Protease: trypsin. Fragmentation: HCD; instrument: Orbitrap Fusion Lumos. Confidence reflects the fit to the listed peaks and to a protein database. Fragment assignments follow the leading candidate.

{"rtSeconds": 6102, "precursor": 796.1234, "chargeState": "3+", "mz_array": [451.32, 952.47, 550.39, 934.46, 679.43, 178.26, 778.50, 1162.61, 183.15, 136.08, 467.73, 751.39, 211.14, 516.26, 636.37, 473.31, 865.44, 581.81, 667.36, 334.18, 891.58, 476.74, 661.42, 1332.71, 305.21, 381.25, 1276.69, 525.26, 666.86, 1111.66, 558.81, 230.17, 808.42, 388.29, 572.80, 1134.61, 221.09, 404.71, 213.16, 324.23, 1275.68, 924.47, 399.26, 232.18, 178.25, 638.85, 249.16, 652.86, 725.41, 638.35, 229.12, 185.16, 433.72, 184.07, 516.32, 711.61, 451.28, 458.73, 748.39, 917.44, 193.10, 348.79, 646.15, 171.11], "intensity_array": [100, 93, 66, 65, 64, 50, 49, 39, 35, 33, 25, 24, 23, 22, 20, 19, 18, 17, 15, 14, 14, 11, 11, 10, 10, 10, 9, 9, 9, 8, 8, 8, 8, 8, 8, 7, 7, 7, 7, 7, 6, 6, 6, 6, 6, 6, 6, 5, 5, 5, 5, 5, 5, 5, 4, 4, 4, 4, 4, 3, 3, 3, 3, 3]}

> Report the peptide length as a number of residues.
It contains 17 residues.

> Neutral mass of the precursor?
2385.348 Da = 3 × (m/z − 1.00728).

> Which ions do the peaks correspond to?
451.32 y1, 550.39 y2, 679.43 y3, 778.50 y4, 891.58 y5, 1111.66 y7, 473.31 b2, 636.37 b3, 751.39 b4, 808.42 b5, 865.44 b6, 952.47 b7, 1162.61 b9, 1275.68 b10, 1332.71 b11, 661.42 y3-H2O, 934.46 b7-H2O, 924.47 a7, 1134.61 a9, 171.11 internal-IG, 183.15 internal-PI-CO, 185.16 internal-LV-CO, 193.10 internal-GY-CO, 211.14 internal-PI, 213.16 internal-LV, 221.09 internal-GY, 229.12 internal-VE, 324.23 internal-PII, 334.18 internal-IGY, 381.25 internal-PIIG, 136.08 imm. Y, 305.21 whole tag, 1276.69 b10 M+1

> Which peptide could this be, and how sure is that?
  [+304.2071]-PAYDGGSPIIGYLVEVK[+304.2071]	0.99